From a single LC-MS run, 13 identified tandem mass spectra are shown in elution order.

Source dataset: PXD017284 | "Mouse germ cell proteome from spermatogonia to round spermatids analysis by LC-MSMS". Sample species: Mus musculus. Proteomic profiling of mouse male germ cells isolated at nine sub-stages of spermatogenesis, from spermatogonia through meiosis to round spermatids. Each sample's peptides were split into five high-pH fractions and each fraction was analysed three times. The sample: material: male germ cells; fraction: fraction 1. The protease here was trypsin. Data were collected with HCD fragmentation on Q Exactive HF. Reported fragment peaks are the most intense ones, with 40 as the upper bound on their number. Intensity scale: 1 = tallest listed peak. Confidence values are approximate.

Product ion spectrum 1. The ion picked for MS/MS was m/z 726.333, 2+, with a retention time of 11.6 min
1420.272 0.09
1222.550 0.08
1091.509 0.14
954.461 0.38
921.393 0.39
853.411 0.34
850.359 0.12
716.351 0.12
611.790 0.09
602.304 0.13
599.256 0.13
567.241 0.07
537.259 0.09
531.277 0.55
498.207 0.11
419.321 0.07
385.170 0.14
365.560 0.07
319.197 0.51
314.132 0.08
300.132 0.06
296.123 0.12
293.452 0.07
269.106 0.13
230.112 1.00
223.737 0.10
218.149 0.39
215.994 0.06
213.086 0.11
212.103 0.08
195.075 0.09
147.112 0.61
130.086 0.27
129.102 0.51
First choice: TQMHTHNAPDTAK 0.99
Explained intensity: 91% | Species: Mus musculus | Measured neutral mass: 1450.651 Da
Fragment annotation: y1-H2O 129.102, y1-NH3 130.086, y1 147.112, b2-H2O 212.103, b2-NH3 213.086, y2 218.149, b2 230.112, internal MH 269.106, internal PDT-H2O 296.123, internal PDT 314.132, y3 319.197, internal APDT 385.170, b4 498.207, y5 531.277, y10-H2O++ 537.259, b10++ 567.241, b5 599.256, y6 602.304, y11++ 611.790, y7 716.351, b7 850.359, y8 853.411, b8 921.393, y9 954.461, y10 1091.509, y11 1222.550

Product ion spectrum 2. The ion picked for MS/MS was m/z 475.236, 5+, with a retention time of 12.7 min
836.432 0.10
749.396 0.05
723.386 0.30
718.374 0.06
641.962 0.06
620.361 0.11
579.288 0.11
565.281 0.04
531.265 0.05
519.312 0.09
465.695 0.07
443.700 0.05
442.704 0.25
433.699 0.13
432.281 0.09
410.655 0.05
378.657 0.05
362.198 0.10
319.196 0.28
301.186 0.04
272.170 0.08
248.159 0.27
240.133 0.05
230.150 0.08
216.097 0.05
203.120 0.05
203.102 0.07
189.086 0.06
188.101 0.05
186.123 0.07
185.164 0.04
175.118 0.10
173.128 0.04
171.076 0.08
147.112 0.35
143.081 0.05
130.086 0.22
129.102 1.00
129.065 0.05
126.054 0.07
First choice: NTEKDKGEQGKPSHSETSLATK 0.90
Explained intensity: 68% | Species: Mus musculus | Measured neutral mass: 2371.144 Da
Fragment annotation: y1-H2O 129.102, y1-NH3 130.086, y1 147.112, internal TS-H2O 171.076, internal KG 186.123, a2 188.101, internal TS 189.086, b2 216.097, y2-H2O 230.150, y2 248.159, y3-H2O 301.186, y3 319.196, y4 432.281, b8-H2O++ 442.704, y5 519.312, y11++ 579.288, y6 620.361, y7 749.396, y8 836.432

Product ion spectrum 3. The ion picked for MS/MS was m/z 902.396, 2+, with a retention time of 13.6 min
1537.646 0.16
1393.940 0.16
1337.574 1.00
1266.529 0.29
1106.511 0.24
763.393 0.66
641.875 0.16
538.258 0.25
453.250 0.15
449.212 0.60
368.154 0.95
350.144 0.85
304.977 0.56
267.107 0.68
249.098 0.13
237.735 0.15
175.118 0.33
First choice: (+42.01)-SHTVAC(+57.02)GGGGDHSHQVR 0.90
Explained intensity: 82% | Species: Mus musculus | Measured neutral mass: 1802.777 Da
Fragment annotation: y1 175.118, b2-H2O 249.098, b2 267.107, b3-H2O 350.144, b3 368.154, b4-H2O 449.212, b5 538.258, y6 763.393, y11 1106.511, y12 1266.529, y13 1337.574

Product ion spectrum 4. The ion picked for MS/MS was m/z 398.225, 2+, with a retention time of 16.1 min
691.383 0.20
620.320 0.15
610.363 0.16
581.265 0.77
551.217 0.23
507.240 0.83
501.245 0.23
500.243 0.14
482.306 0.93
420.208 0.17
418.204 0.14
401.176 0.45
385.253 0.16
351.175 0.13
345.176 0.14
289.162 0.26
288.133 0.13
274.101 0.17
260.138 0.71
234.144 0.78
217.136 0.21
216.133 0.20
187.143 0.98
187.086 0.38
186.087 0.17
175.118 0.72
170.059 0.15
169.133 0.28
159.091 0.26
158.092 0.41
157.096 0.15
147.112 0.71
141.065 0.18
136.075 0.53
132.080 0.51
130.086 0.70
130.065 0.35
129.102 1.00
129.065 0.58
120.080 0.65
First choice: NAQPPIR 0.95
Explained intensity: 16% | Species: Mus musculus | Measured neutral mass: 794.435 Da
Fragment annotation: a2 158.092, y1 175.118, b2 186.087, y3 385.253, y4 482.306, y5 610.363

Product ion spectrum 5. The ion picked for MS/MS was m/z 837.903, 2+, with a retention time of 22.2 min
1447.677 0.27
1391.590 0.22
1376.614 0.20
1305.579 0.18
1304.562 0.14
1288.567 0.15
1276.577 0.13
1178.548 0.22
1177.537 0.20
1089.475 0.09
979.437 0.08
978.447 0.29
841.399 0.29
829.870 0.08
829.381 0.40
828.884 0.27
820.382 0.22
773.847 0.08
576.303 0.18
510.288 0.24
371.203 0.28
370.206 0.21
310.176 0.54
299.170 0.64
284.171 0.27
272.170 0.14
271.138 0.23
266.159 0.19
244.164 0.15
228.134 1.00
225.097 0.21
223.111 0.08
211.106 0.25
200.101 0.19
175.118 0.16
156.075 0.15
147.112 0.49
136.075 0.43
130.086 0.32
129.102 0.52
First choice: VQAAQAQHSEDSLYK 0.99
Explained intensity: 69% | Species: Mus musculus | Measured neutral mass: 1673.791 Da
Fragment annotation: y1-H2O 129.102, y1-NH3 130.086, imm Y 136.075, y1 147.112, internal QA 200.101, b2-NH3 211.106, internal HS 225.097, b2 228.134, internal QAA 271.138, b3 299.170, y2 310.176, b4 370.206, y4 510.288, precursor-NH3++ 829.381, y7 841.399, y8 978.447, y9-NH3 1089.475, y10 1177.537, y10 isotope 1178.548, y11-NH3 1288.567, y13 1447.677

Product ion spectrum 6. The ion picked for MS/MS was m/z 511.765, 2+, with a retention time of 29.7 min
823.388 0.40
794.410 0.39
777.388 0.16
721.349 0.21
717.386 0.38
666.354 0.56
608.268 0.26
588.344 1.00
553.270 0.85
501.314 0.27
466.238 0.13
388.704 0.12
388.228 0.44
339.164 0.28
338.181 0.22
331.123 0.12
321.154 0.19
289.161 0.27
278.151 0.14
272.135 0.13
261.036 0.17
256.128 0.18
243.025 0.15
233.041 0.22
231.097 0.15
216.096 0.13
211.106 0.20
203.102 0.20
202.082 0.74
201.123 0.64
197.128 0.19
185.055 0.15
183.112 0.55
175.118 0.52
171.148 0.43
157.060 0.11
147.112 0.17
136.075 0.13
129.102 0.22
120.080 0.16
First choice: EVQISQYR 0.99
Explained intensity: 37% | Species: Mus musculus | Measured neutral mass: 1021.515 Da
Fragment annotation: imm Y 136.075, y1 175.118, a2 201.123, b2-H2O 211.106, y2-NH3 321.154, y2 338.181, b3-H2O 339.164, y6-H2O++ 388.704, y3 466.238, y4 553.270, y5 666.354, y6-NH3 777.388, y6 794.410

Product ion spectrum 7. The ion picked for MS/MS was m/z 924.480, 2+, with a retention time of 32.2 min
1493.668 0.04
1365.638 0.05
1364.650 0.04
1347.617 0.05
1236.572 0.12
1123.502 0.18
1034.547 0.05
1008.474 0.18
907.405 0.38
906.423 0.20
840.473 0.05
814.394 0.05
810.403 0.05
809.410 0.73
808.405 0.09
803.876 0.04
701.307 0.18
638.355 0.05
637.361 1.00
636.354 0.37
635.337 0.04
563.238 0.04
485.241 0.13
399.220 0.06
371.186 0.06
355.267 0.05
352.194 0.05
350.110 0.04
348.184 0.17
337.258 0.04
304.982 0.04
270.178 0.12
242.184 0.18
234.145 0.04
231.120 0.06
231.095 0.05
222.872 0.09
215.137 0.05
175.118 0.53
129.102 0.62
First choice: LKLEQIDGHISEHNSK 0.99
Explained intensity: 36% | Species: Mus musculus | Measured neutral mass: 1846.945 Da
Fragment annotation: y1-H2O 129.102, y2 234.145, b2 242.184, b3-H2O 337.258, y3 348.184, b3 355.267, internal LEQ 371.186, y4 485.241, y6 701.307, y14++ 803.876, y7 814.394, b7 840.473, y9 1008.474, b9 1034.547, y10 1123.502, y11 1236.572, y12-NH3 1347.617, y12 1364.650, y13 1493.668

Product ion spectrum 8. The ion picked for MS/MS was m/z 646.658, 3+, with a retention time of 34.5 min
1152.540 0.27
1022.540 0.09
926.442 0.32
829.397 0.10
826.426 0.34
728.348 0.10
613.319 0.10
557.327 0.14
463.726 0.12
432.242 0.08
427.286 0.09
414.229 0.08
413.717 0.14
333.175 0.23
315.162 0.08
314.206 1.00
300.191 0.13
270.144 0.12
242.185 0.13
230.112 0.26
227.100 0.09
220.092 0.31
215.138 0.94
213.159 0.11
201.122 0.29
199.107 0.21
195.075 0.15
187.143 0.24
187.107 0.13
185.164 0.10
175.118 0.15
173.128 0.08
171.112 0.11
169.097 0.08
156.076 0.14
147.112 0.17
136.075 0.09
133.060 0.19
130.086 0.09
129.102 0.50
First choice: TQSVLKEPEPTDTTTYK 0.90
Explained intensity: 26% | Species: Mus musculus | Measured neutral mass: 1936.952 Da
Fragment annotation: y1-H2O 129.102, y1-NH3 130.086, imm Y 136.075, y1 147.112, b2 230.112, y8++ 463.726, y5 613.319, y6 728.348, y7 829.397, y8 926.442, y10 1152.540

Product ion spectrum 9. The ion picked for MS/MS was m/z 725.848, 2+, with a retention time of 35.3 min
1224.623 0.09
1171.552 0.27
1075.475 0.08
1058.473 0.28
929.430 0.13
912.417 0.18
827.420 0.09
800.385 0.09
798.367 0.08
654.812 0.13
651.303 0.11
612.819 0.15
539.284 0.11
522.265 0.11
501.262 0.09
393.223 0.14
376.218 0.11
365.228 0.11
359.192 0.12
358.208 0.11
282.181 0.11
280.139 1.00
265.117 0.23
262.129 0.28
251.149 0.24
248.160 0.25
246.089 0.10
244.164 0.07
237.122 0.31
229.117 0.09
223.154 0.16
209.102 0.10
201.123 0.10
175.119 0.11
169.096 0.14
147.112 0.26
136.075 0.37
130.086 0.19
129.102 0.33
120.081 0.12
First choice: AAHLEEFNYQTK 0.99
Explained intensity: 77% | Species: Mus musculus | Measured neutral mass: 1449.681 Da
Fragment annotation: imm F 120.081, y1-H2O 129.102, y1-NH3 130.086, imm Y 136.075, y1 147.112, internal AH 209.102, internal HL-CO 223.154, y2 248.160, internal HL 251.149, b3-H2O 262.129, b3 280.139, y3-H2O 358.208, y3-NH3 359.192, a4 365.228, y3 376.218, b4 393.223, b5 522.265, y4 539.284, b6 651.303, y10++ 654.812, b7 798.367, y6 800.385, b8 912.417, y7 929.430, y8 1058.473, b9 1075.475, y9 1171.552

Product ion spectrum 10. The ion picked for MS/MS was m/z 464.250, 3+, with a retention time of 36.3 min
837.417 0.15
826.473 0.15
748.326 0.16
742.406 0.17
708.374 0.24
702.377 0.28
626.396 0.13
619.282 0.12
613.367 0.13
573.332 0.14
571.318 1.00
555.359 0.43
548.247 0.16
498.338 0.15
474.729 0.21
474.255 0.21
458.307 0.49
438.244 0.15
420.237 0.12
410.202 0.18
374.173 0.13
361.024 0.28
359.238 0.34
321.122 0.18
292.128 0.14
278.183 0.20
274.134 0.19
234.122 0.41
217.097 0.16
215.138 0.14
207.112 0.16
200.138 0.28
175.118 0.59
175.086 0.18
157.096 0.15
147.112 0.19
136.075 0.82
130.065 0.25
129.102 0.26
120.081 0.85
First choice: QEAVHAEAPGLLR 0.90
Explained intensity: 28% | Species: Mus musculus | Measured neutral mass: 1389.728 Da
Fragment annotation: y1 175.118, b5-H2O++ 274.134, y5++ 278.183, b7-H2O++ 374.173, b4-H2O 410.202, y4 458.307, b5-NH3 548.247, y5 555.359, b6-NH3 619.282, y6 626.396, b7-NH3 748.326, y8 826.473
Another precursor seems to contribute: NFYQEHPDLAR (3+), giving y3 359.238, y5 571.318, y6 708.374, y7 837.417

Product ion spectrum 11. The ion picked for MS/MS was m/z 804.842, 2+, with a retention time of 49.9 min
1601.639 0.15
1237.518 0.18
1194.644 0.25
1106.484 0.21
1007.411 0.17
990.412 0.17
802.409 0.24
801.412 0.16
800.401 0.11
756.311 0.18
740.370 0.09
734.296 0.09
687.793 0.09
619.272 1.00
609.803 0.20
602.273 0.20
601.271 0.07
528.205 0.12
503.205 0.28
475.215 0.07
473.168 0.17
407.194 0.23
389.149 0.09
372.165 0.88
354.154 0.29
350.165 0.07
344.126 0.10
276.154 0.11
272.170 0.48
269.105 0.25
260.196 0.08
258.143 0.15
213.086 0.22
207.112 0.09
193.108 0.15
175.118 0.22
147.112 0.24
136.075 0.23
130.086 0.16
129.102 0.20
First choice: AYHMVC(+57.02)LDPDMEK 0.99
Explained intensity: 70% | Species: Mus musculus | Measured neutral mass: 1607.669 Da
Fragment annotation: y1-H2O 129.102, y1-NH3 130.086, imm Y 136.075, y1 147.112, a2 207.112, internal DP 213.086, y2-H2O 258.143, internal HM 269.105, y2 276.154, internal PDM 344.126, b3-H2O 354.154, b3 372.165, internal C(+57.02)LD 389.149, y3 407.194, internal PDME 473.168, b4 503.205, internal HMVC(+57.02) 528.205, b5 602.273, y5 619.272, y11++ 687.793, y6 734.296, b8 990.412, y8 1007.411, y9 1106.484, y10 1237.518

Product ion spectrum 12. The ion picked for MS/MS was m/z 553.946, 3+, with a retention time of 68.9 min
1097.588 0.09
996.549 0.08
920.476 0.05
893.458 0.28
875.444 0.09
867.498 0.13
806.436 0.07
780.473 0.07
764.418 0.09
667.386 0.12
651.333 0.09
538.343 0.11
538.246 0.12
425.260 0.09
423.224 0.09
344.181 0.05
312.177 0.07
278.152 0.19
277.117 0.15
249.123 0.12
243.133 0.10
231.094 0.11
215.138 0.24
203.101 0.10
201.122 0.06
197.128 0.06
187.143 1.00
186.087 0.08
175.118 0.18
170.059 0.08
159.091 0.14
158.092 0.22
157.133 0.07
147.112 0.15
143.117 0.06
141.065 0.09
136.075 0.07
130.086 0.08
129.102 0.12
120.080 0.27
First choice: NATEFTESLELLHR 0.99
Explained intensity: 28% | Species: Mus musculus | Measured neutral mass: 1658.816 Da
Fragment annotation: imm F 120.080, a2 158.092, y1 175.118, b2 186.087, y2 312.177, y3 425.260, y4 538.343, y5 667.386, y6 780.473, y7 867.498, y8 996.549, y9 1097.588

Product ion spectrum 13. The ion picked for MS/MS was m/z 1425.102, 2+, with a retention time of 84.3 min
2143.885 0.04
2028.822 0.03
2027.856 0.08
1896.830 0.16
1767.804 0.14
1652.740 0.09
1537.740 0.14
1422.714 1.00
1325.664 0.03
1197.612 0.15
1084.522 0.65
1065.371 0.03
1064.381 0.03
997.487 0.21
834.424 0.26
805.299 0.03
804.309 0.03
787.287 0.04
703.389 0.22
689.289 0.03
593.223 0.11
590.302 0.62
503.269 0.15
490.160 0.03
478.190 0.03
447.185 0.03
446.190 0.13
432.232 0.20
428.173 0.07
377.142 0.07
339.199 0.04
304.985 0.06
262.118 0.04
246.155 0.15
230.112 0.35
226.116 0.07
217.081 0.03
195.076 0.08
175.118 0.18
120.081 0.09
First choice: TQTDFNDMEDDDPQISYMISAWAR 0.99
Explained intensity: 92% | Species: Mus musculus | Measured neutral mass: 2848.189 Da
Fragment annotation: imm F 120.081, y1 175.118, internal TD 217.081, internal PQ 226.116, b2 230.112, y2 246.155, internal FN 262.118, internal PQI 339.199, internal DFN 377.142, b4-H2O 428.173, y3 432.232, b4 446.190, internal TDFN 478.190, internal NDME 490.160, y4 503.269, y5 590.302, b6-H2O 689.289, y6 703.389, b7-H2O 804.309, b7-NH3 805.299, y7 834.424, y8 997.487, b9-H2O 1064.381, b9-NH3 1065.371, y9 1084.522, y10 1197.612, y11 1325.664, y12 1422.714, y13 1537.740, y15 1767.804, y16 1896.830, y17 2027.856